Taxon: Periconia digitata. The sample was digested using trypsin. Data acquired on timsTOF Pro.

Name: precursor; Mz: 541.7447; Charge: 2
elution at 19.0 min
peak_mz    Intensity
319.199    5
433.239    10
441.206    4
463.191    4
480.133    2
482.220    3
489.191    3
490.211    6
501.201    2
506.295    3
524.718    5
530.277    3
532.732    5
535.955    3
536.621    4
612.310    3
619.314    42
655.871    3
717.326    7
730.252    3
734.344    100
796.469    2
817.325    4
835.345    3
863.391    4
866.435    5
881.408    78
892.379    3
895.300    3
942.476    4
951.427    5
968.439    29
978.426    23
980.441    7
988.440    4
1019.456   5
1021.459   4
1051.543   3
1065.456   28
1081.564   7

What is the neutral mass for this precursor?
First m/z − 1.00728, then × 2: 1081.475 Da.

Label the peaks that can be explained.
y6 734.344; y7 881.408; y5 619.314; y8 968.439; y4 433.239; y6-NH3 717.326; y8-NH3 951.427; y3 319.199; precursor-H2O++ 532.732; y7++ 441.206; y7-H2O 863.391; b7-H2O 817.325; b7 835.345

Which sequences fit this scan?
NSFDWNATK
Match confidence: confident, 99%
Alternative assignments: none

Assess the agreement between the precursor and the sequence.
From the calculated m/z, 541.7487, an error of -7.4 ppm follows.

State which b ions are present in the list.
b7.

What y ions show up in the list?
y3, y4, y5, y6, y7 and y8.